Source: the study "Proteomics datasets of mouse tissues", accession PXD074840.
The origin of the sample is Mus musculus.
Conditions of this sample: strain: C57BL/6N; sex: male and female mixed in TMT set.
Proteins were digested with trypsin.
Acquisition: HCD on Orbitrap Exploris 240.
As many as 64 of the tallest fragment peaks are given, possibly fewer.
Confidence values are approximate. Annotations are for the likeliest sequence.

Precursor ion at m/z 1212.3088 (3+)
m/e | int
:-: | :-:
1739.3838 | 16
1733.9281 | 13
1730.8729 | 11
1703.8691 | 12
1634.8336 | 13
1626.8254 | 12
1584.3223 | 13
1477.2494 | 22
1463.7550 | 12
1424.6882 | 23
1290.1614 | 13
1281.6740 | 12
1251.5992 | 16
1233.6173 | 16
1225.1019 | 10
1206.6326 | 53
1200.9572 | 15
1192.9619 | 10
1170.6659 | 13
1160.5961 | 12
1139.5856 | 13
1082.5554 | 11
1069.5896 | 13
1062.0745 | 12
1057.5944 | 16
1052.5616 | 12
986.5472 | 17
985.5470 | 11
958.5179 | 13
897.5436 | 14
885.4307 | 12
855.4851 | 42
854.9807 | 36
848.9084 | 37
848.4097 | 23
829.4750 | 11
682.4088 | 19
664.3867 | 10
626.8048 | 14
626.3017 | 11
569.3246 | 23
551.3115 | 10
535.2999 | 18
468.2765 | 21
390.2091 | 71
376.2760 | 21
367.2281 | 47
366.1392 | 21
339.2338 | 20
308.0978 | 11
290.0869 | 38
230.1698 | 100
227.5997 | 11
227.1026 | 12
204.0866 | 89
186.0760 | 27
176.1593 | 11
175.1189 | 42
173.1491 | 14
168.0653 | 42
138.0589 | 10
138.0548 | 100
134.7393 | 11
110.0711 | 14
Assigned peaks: 175.1189 (y1 +R), 390.2091 (y3 +NT), 1424.6882 (y11), 848.4097 (y13^2 +RD), 1477.2494 (y22^2), 1584.3223 (y24^2 +TI), 1634.8336 (y25^2 +T), 367.2281 (b1 +[+229.1629]-H), 468.2765 (b2 +T), 569.3246 (b3 +T), 682.4088 (b4 +I), 829.4750 (b5 +F), 958.5179 (b6 +E), 1057.5944 (b7 +V), 1170.6659 (b8 +L), 551.3115 (b3-H2O), 339.2338 (a1), 1206.6326 (prec-NH3^3), 110.0711 (Imm-H), 230.1698 (intact tag), 848.9084 (y13^2 13C)
Putative peptide: [+229.1629]-HTTIFEVLPEK[+229.1629]ADRDQYELLC[+57.0215]LDNTR (fairly high, 90%)
Modified residues: a TMT 6/10/11-plex tag on the N-terminus, a TMT 6/10/11-plex tag on K11 and carbamidomethylation on C21; Formula: C154[13C]8H258N40[15N]2O50S; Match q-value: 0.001; Source protein: Serotransferrin (Tf, Q921I1); Protein positions: 226-251; Observed mass: 3633.905 Da; Order taken from the database: P9-D13, R14-D15, Q16-D23, N24-T25